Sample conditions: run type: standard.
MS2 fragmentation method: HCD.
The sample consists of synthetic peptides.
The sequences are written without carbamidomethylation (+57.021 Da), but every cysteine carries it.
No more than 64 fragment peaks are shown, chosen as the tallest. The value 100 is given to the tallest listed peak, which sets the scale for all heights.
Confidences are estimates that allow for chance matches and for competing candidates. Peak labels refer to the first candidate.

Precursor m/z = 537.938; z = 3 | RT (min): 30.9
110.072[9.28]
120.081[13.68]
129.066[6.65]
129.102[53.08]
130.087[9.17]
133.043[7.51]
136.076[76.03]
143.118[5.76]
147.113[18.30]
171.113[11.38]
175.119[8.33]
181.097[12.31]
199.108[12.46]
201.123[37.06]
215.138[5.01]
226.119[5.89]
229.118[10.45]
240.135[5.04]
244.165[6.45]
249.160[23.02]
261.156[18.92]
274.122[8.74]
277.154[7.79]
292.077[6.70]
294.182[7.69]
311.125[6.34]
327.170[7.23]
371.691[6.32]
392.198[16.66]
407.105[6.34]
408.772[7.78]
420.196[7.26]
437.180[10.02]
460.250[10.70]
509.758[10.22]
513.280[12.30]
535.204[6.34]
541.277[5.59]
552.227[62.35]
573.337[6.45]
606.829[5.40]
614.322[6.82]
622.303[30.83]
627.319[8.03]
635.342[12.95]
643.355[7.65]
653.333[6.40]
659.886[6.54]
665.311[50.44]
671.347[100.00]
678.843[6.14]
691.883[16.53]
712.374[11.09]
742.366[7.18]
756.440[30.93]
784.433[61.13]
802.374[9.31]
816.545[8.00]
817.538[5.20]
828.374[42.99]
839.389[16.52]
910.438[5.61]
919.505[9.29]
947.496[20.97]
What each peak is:
147.113: y1 +K
261.156: y2 +N
392.198: y3 +M
552.227: y4 +C
665.311: y5 +I
828.374: y6 +Y
513.280: b5
614.322: b6 +T
671.347: b7 +G
784.433: b8 +L
947.496: b9 +Y
129.102: y1-H2O
130.087: y1-NH3
535.204: y4-NH3
120.081: b2-NH3 2+
653.333: b7-H2O
327.170: b7-H2O 2+
643.355: a7
756.440: a8
919.505: a9
129.066: int(GA)
143.118: int(GL-CO)
171.113: int(GL)
249.160: int(LY-CO)
274.122: int(IC)
277.154: int(LY)
292.077: int(CM)
133.043: imm(C(cam))
136.076: imm(Y)
Candidate sequences:
1. VRGAETGLYICMNK | 0.99
Monoisotopic mass: 1610.7909 Da | Observed mass: 1610.792 Da